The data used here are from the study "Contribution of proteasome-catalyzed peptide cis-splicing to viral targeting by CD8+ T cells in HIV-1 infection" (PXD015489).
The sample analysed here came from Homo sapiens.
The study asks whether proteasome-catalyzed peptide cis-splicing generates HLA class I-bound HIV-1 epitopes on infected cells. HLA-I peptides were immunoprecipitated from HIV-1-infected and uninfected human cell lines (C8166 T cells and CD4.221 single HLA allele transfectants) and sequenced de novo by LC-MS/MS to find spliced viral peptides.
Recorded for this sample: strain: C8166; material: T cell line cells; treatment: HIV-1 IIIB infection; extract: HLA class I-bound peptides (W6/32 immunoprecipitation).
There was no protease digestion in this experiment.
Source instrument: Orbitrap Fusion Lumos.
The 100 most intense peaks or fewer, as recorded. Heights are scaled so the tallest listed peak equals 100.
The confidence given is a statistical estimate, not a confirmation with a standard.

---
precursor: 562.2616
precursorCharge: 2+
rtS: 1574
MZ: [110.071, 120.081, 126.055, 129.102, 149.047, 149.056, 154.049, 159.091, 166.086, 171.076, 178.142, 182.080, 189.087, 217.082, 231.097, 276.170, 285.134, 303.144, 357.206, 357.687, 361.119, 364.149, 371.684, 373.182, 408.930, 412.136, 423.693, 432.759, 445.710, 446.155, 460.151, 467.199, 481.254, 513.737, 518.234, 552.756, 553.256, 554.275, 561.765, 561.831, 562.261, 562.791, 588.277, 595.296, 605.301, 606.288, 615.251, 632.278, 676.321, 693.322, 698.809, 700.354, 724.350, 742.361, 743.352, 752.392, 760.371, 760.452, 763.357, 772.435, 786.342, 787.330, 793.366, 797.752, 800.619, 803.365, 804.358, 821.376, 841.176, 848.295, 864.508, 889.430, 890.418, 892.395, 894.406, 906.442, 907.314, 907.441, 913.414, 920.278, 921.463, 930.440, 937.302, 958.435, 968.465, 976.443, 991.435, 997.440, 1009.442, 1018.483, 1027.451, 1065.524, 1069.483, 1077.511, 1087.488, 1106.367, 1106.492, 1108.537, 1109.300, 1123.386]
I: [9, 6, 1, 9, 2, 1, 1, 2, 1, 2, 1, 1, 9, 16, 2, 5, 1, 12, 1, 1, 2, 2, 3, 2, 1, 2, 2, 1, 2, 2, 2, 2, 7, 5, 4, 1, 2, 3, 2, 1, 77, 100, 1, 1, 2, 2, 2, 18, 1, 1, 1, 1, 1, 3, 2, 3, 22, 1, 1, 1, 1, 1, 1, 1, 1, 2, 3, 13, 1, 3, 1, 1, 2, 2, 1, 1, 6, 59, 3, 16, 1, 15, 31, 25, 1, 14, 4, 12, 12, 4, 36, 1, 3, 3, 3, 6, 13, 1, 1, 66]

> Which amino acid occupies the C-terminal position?
Phenylalanine, F.

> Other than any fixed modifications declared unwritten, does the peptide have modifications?
No reportable modification.

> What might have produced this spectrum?
SEFKNSQHF [very strong]

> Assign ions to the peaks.
562.26 -> precursor^2; 907.44 -> y7; 958.44 -> b8; 760.37 -> y6; 632.28 -> y5; 217.08 -> b2; 930.44 -> a8; 821.38 -> b7; 303.14 -> y2; 110.07 -> immonium H; 189.09 -> a2; 120.08 -> immonium F; 276.17 -> internal FK; 518.23 -> y4; 742.36 -> y6-H2O; 371.68 -> y6-H2O^2; 804.36 -> b7-NH3; 553.26 -> precursor-H2O^2; 445.71 -> y7-NH3^2; 743.35 -> y6-NH3; 803.37 -> b7-H2O; 890.42 -> y7-NH3; 467.20 -> internal NSQH; 606.29 -> b5; 364.15 -> b3; 615.25 -> y5-NH3; 588.28 -> b5-H2O; 166.09 -> y1; 693.32 -> b6; 285.13 -> y2-H2O; 889.43 -> y7-H2O

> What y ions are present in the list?
y1, y2, y4, y5, y6 and y7.

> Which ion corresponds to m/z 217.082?
Identity of m/z 217.082: b2 - the first 2 residues (SE), charge 1+.

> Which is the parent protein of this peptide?
Intraflagellar transport protein 46 homolog (IFT46, Q9NQC8), residues 267 to 275.

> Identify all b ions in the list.
b2, b3, b5, b6, b7 and b8.